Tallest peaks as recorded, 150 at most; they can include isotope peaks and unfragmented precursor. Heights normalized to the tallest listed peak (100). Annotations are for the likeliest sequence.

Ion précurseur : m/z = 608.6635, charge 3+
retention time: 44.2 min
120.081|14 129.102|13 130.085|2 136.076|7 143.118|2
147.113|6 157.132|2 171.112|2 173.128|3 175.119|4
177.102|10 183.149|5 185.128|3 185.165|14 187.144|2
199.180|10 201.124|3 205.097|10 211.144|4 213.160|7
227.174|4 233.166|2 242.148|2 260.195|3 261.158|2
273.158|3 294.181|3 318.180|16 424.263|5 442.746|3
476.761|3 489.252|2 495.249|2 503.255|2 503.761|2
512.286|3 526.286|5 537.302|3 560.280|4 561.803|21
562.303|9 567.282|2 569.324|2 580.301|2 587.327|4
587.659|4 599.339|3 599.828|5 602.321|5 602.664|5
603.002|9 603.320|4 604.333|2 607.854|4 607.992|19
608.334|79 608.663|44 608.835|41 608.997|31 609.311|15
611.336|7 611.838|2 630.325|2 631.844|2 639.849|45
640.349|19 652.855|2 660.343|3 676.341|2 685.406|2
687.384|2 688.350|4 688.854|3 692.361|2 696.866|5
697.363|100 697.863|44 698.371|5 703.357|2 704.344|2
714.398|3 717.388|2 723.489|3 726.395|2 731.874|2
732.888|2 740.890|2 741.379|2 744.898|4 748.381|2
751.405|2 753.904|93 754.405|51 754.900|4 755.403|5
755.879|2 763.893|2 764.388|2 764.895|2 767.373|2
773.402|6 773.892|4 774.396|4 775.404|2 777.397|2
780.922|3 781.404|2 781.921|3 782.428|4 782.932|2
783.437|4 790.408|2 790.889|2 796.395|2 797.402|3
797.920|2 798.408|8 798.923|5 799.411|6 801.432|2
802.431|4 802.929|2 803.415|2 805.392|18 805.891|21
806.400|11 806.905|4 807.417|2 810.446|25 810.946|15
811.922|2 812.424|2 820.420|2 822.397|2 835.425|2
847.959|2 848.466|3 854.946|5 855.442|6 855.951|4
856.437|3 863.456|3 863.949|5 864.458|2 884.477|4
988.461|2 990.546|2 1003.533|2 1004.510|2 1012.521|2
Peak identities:
y1 +R	175.119
y10++	526.286
y11++ +A	561.803
y12++ +V	611.336
y13++ +G	639.849
y14++ +D	697.363
y15++ +L	753.904
y16++ +I	810.446
b2 +GF	205.097
b3 +I	318.180
y15-H2O++	744.898
a2	177.102
precursor-H2O+++	602.664
precursor+++	608.663
int. VA-CO	143.118
int. VA	171.112
int. IL-CO	199.180
int. IL	227.174
int. FI-CO	233.166
int. FI	261.158
Imm-F	120.081
Imm-Y	136.076
y11++ isotope	562.303
precursor-H2O+++ isotope	603.002
precursor+++ isotope	608.997
y12++ isotope	611.838
y13++ isotope	640.349
y14++ isotope	697.863
y14++ 2nd isotope	698.371
y15++ isotope	754.405
y15++ 2nd isotope	754.900
y15++ 3rd isotope	755.403
y16++ isotope	810.946
Assignment: GFILDGVAVSTAARAYGR
Match confidence: almost certain, 99%
Elemental formula: C81H130N24O24
Calculated monoisotopic mass: 1822.9690 Da
Share of listed intensity explained: 53%
Bonds covered: 8 of 17

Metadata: The sample: run type: standard. For these spectra the fragmentation method was HCD. No biological sample was used; the peptides were synthesised.